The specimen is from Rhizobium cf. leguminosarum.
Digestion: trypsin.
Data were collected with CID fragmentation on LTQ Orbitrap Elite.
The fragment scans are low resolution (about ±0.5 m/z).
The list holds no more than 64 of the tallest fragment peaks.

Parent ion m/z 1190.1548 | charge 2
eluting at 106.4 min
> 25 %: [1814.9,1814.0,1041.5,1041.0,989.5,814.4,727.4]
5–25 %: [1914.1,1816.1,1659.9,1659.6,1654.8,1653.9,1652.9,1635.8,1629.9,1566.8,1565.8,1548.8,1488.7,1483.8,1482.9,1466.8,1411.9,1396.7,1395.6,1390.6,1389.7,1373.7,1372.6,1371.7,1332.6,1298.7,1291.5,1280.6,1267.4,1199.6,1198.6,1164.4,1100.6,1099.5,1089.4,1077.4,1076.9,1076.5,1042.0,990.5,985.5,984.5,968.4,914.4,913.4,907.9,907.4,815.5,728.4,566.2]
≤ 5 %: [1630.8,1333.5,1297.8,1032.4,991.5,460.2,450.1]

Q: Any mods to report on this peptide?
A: No, nothing to report.

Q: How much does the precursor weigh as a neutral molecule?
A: Multiplying (m/z − 1.00728) by 2 gives a neutral mass of 2378.295 Da.

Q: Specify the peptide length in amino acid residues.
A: The peptide is 24 residues long.

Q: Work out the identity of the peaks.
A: 450.1 is b5-NH3; 460.2 is y4; 566.2 is b6; 727.4 is y7; 728.4 is y7 isotope; 814.4 is y8; 815.5 is y8 isotope; 907.9 is y18 2+; 913.4 is y9; 968.4 is b10; 984.5 is y10; 985.5 is y10 isotope; 1041.5 is y21 2+; 1076.9 is y22 2+; 1099.5 is y11; 1100.6 is y11 isotope; 1164.4 is b12-NH3; 1198.6 is y12; 1199.6 is y12 isotope; 1280.6 is b13; 1297.8 is y13; 1395.6 is b14; 1411.9 is y14; 1466.8 is b15; 1482.9 is y15; 1548.8 is b16-NH3; 1565.8 is b16; 1566.8 is b16 isotope; 1629.9 is y16; 1630.8 is y16 isotope; 1635.8 is b17-NH3; 1652.9 is b17; 1653.9 is b17 isotope; 1814.0 is y18; 1814.9 is y18 isotope

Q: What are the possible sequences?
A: VQAPAVPSFANVVDAVSPAVVSVR
Posterior probability: 99%
Lower-ranked matches: none

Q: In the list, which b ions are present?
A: b6, b10, b13, b14, b15, b16 and b17.

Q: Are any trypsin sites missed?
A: Zero.

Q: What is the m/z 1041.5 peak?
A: The signal at m/z 1041.5 corresponds to y21 2+, namely the last 21 residues (PAVPSFANVVDAVSPAVVSVR), charge 2+.

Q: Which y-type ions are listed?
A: y4, y7, y8, y9, y10, y11, y12, y13, y14, y15, y16, y18, y21 and y22.